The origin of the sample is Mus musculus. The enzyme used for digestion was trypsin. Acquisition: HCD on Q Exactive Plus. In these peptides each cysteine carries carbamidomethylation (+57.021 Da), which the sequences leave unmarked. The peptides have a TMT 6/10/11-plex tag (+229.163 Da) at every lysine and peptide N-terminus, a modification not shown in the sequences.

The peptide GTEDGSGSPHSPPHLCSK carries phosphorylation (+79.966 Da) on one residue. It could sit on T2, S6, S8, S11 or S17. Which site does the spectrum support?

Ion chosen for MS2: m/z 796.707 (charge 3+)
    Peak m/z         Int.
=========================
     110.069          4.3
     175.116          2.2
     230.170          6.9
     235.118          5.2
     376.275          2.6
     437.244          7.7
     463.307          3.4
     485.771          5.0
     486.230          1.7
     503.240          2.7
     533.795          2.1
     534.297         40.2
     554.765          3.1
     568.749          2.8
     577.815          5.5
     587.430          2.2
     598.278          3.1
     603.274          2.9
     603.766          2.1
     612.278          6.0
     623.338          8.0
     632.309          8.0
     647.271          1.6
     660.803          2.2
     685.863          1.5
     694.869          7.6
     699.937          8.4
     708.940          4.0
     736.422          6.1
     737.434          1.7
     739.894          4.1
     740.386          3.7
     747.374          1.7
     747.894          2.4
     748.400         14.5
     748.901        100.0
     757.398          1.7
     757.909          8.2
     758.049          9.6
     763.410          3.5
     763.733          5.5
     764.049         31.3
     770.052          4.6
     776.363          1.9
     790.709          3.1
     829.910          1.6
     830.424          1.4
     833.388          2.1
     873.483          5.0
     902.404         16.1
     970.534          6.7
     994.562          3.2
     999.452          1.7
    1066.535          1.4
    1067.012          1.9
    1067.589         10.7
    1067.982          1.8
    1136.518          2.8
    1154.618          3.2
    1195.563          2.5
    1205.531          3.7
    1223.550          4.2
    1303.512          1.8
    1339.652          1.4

Fits S8, not S6: b6 at 776.363 and b7 at 833.388. What is seen for y8²⁺ at 577.815, y10²⁺ at 694.869 and y8 at 1154.618 fits S8 and does not fit S11. Placement on S8 fits b4 at 632.309, b6 at 776.363 and b7 at 833.388; placement on T2 does not. Site: S8. Peptide: GTEDGSGS[Phospho]PHSPPHLCSK.

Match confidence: 0.99
Annotated peaks:
376.275  y1
463.307  y2
623.338  y3
736.422  y4
873.483  y5
437.244  y5²⁺
970.534  y6
485.771  y6²⁺
1067.589  y7
534.297  y7²⁺
1154.618  y8
577.815  y8²⁺
694.869  y10²⁺
632.309  b4
776.363  b6
833.388  b7
685.863  y10-H2O²⁺
829.910  y14-H3PO4²⁺
902.404  b8-H3PO4
999.452  b9-H3PO4
1136.518  b10-H3PO4
1223.550  b11-H3PO4
1303.512  b11-H2O
612.278  b11-H3PO4²⁺
660.803  b12-H3PO4²⁺
764.049  parent-H3PO4³⁺
790.709  parent-H2O³⁺
235.118  internal PH
110.069  immonium H
230.170  whole tag